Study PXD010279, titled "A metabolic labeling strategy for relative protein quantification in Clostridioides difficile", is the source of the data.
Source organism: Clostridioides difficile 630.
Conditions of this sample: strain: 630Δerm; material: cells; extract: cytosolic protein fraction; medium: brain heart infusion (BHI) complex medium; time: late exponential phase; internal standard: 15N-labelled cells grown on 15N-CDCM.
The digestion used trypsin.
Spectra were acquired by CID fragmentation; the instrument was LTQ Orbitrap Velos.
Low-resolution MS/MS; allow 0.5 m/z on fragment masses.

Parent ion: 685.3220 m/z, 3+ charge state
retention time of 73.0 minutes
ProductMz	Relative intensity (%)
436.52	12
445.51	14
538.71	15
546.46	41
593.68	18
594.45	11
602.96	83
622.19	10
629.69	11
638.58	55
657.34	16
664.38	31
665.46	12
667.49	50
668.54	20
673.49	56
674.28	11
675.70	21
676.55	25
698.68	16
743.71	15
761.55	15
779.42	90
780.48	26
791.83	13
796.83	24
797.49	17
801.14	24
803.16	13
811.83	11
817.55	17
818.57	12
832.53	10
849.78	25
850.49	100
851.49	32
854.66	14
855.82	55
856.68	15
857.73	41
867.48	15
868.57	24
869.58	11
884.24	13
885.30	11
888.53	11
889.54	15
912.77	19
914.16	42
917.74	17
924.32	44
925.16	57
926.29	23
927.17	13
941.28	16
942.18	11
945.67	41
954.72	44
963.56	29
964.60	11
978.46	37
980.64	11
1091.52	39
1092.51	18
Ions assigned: 664.38 -> y6, 779.42 -> y7, 850.49 -> y8, 963.56 -> y9, 761.55 -> y14++, 978.46 -> b9, 1091.52 -> b10, 546.46 -> b10++, 602.96 -> b11++, 638.58 -> b12++, 796.83 -> b15++, 854.66 -> b16++, 954.72 -> b18++, 945.67 -> b18-H2O++, 665.46 -> y6 M+1, 780.48 -> y7 M+1, 851.49 -> y8 M+1, 964.60 -> y9 M+1, 1092.51 -> b10 M+1
Candidate sequences:
1) SDSNENAFILLADDSDSIK (prob. 0.90)
Molecular formula: C86H136N22O36
Bonds covered: 9 of 18
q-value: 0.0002
From protein: Tryptophan--tRNA ligase (trpS, Q182U4)
Residues: 200-218
Measured neutral mass: 2052.944 Da
Residues the ladder does not order: S1-E5, N6-I9, D14-S15, S17-I18